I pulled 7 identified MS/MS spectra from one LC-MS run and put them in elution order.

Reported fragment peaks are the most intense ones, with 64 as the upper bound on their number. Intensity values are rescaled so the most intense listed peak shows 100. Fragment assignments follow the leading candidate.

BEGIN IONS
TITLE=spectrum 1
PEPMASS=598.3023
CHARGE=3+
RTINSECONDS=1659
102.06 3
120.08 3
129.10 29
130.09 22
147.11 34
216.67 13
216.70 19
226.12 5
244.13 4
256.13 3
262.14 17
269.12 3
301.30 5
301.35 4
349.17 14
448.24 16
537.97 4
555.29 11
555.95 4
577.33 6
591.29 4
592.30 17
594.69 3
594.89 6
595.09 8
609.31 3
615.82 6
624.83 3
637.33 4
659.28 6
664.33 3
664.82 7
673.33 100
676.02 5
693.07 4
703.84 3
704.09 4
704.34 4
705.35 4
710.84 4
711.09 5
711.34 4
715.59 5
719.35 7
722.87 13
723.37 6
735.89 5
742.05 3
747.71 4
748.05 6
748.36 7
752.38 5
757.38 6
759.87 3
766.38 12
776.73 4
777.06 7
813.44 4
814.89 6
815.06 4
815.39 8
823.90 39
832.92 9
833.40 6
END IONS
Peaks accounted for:
- a1, 102.06
- immonium F, 120.08
- y1-H2O, 129.10
- y1-NH3, 130.09
- y1, 147.11
- y2-H2O, 244.13
- y2, 262.14
- b2-NH3, 269.12
- y3, 349.17
- y4, 448.24
- y14+++, 555.29
- precursor-H2O+++, 592.30
- b10++, 615.82
- b11-H2O++, 664.33
- b11-NH3++, 664.82
- b11++, 673.33
- b12++, 722.87
- b13-H2O++, 757.38
- b13++, 766.38
- b6-NH3, 813.44
- b14-H2O++, 814.89
- b14-NH3++, 815.39
- b14++, 823.90
Putative IDs:
1. ERQRLFSQGQDVSDK - 90%

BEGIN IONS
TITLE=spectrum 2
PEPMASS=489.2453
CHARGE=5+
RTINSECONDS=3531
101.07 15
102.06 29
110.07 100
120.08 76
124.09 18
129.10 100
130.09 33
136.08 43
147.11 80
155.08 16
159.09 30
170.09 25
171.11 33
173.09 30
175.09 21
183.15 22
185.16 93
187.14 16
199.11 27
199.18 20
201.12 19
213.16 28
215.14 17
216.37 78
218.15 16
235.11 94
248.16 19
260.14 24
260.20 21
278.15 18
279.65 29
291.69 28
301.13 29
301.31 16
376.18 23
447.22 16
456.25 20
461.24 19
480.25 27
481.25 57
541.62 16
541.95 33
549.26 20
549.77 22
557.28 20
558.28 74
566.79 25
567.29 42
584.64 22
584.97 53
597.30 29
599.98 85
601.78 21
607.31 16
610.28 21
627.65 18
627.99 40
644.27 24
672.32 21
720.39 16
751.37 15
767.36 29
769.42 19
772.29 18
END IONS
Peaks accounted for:
- immonium Q, 101.07
- immonium E, 102.06
- immonium H, 110.07
- y1-H2O, 129.10
- y1-NH3, 130.09
- immonium Y, 136.08
- y1, 147.11
- immonium W, 159.09
- a2, 185.16
- b2, 213.16
- y2, 248.16
- y4, 456.25
- y10++, 566.79
- y12-NH3++, 672.32
- y7, 769.42
Putative IDs:
1. VLPTWQGYHPMPHEAEIAHTK - 90%

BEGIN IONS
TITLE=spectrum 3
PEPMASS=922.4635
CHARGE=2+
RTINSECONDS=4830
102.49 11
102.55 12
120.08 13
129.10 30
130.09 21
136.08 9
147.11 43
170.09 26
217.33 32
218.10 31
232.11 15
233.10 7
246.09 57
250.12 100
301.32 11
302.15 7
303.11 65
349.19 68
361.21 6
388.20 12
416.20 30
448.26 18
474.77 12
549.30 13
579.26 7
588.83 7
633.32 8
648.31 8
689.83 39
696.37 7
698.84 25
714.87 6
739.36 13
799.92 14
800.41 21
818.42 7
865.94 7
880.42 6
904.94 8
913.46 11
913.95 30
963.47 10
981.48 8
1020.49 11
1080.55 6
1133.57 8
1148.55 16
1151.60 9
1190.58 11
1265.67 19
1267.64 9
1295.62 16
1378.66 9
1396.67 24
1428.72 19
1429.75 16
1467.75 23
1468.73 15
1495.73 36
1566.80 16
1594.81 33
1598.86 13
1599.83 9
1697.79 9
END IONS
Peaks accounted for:
- immonium F, 120.08
- y1-H2O, 129.10
- y1-NH3, 130.09
- immonium Y, 136.08
- y1, 147.11
- a2, 218.10
- y2-H2O, 232.11
- y2-NH3, 233.10
- b2, 246.09
- y2, 250.12
- internal MGL, 302.15
- b3, 303.11
- y3, 349.19
- a4, 388.20
- b4, 416.20
- y4, 448.26
- y5, 549.30
- b5, 579.26
- b12++, 648.31
- b13-H2O++, 689.83
- y6, 696.37
- b13++, 698.84
- y13++, 714.87
- b14-H2O++, 739.36
- y15++, 799.92
- precursor-H2O++, 913.46
- precursor-NH3++, 913.95
- b9, 1020.49
- b11, 1148.55
- y12, 1265.67
- b12, 1295.62
- b13-H2O, 1378.66
- b13, 1396.67
- y13, 1428.72
- b14, 1495.73
- a15, 1566.80
- b15, 1594.81
Putative IDs:
1. NMGLYGERVGAFTVVCK - 99%

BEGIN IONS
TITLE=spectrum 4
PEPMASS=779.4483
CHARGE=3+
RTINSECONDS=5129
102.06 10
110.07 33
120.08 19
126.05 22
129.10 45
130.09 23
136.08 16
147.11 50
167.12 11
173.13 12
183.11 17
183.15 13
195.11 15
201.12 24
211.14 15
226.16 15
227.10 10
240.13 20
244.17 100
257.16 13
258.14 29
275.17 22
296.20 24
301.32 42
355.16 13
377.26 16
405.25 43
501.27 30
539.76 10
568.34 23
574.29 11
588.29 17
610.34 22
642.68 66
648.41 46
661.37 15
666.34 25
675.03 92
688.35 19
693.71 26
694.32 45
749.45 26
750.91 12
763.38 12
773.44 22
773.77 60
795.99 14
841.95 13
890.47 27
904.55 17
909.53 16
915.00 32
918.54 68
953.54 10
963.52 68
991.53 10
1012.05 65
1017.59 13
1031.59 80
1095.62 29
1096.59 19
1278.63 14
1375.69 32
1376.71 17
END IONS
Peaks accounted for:
- immonium E, 102.06
- y1-H2O, 129.10
- y1-NH3, 130.09
- y1, 147.11
- y2-H2O, 257.16
- y2-NH3, 258.14
- y2, 275.17
- internal PEQ, 355.16
- b5, 501.27
- y5, 588.29
- precursor-H2O+++, 773.44
- precursor-NH3+++, 773.77
- b15++, 795.99
- b18-H2O++, 909.53
- b18++, 918.54
- y18-NH3++, 953.54
- b20++, 1031.59
- b21++, 1095.62
Putative IDs:
1. RGVTSILPVLREGVLTGSPEQK - 90%

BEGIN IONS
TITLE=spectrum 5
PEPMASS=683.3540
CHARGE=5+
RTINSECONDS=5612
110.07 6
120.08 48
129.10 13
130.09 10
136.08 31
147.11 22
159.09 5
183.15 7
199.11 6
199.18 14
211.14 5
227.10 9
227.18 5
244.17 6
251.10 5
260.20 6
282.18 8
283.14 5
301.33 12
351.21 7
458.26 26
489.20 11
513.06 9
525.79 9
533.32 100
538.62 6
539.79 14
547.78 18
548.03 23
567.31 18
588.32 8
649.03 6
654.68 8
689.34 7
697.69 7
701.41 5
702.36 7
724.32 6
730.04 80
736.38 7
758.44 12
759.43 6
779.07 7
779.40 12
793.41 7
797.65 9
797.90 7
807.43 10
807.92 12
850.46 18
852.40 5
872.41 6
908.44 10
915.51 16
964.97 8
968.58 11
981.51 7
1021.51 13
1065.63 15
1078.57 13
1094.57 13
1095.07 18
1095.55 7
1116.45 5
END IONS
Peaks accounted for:
- immonium H, 110.07
- immonium F, 120.08
- y1-H2O, 129.10
- y1-NH3, 130.09
- immonium Y, 136.08
- y1, 147.11
- internal PE-CO, 199.11
- a2, 199.18
- internal PE, 227.10
- b2, 227.18
- y2, 260.20
- b6++, 351.21
- b8++, 458.26
- internal PEFD, 489.20
- b9++, 539.79
- y15+++, 567.31
- b5, 588.32
- y17+++, 654.68
- y18+++, 697.69
- b6, 701.41
- y19+++, 730.04
- y20+++, 779.07
- y20+++ isotope, 779.40
- y15++, 850.46
- b8, 915.51
- y17++, 981.51
- b9, 1078.57
- y19++, 1094.57
- y19++ isotope, 1095.07
Putative IDs:
1. ILHSHLVDYFPEFDGPQRDAQAAREFILK - 90%

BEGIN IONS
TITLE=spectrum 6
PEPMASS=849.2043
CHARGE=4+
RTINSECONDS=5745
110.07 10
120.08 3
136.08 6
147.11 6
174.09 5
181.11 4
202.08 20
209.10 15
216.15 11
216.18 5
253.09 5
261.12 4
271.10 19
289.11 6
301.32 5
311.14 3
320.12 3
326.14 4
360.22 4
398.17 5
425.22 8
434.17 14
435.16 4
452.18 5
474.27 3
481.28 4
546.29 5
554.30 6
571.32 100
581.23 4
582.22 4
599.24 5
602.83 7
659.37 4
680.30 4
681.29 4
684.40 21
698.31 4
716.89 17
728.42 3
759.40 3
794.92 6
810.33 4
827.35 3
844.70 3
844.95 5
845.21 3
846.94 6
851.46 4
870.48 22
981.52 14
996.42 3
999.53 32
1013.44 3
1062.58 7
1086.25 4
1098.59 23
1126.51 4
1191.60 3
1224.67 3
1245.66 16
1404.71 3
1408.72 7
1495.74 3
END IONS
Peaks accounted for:
- immonium H, 110.07
- immonium F, 120.08
- immonium Y, 136.08
- y1, 147.11
- a2, 181.11
- b2, 209.10
- y9++, 481.28
- b10++, 546.29
- b11++, 602.83
- b12++, 659.37
- b13++, 716.89
- y14++, 759.40
- y15++, 794.92
- precursor-H2O++++, 844.70
- precursor-NH3++++, 844.95
- b15++, 846.94
- y16++, 851.46
- y18++, 981.52
- y30+++, 1086.25
- y11, 1191.60
- y13, 1404.71
Putative IDs:
1. HAVGPRPQTFLLDPYIALNVDDSRIGQTATK - 90%
Probably mixed in: NSSYFVEWIPNNVK/2 at m/z 848.92, with b2 202.08, b3 289.11, y3 360.22, b4 452.18, y4 474.27, y5 571.32, b5 599.24, y6 684.40, b6 698.31, b7 827.35, y7 870.48, y8 999.53, y9 1098.59, b9 1126.51, y10 1245.66, y11 1408.72

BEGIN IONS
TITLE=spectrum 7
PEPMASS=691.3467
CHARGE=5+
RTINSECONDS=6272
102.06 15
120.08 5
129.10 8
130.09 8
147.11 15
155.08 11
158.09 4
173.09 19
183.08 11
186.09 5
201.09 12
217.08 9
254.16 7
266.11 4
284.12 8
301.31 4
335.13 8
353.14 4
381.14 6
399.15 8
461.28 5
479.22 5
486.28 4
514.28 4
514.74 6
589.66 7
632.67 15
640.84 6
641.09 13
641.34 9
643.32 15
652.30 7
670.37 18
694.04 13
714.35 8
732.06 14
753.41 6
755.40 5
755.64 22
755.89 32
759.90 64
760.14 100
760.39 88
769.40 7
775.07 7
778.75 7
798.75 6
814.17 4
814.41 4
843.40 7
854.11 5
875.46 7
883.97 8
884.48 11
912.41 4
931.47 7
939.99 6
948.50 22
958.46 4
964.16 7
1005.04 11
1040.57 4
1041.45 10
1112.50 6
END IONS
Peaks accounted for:
- a1, 102.06
- y1-H2O, 129.10
- y1-NH3, 130.09
- y1, 147.11
- a2, 173.09
- b2-H2O, 183.08
- b2, 201.09
- b3-H2O, 284.12
- b4-H2O, 399.15
- y8++, 461.28
- internal PRPY, 514.28
- y15+++, 589.66
- y16+++, 632.67
- internal PRPYE, 643.32
- b6-H2O, 652.30
- y17+++, 670.37
- y18+++, 694.04
- internal PRPYEA, 714.35
- y19+++, 732.06
- y20+++, 775.07
- y21+++, 798.75
- y15++, 883.97
- y15++ isotope, 884.48
- b8-H2O, 912.41
- y16-NH3++, 939.99
- y16++, 948.50
- y17++, 1005.04
- y18++, 1040.57
- b10-H2O, 1112.50
Putative IDs:
1. EATDPRPYEAENAIESWRTSVETALRAYVK - 90%

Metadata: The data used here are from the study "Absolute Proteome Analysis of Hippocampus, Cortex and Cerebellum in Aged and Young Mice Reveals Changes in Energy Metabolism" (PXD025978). The sample material stems from Mus musculus. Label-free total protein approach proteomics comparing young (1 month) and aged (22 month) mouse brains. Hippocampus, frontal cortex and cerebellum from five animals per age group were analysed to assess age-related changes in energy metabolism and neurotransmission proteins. Proteins were digested with trypsin. The peptide ions were fragmented by HCD; the mass spectrometer was Q Exactive HF.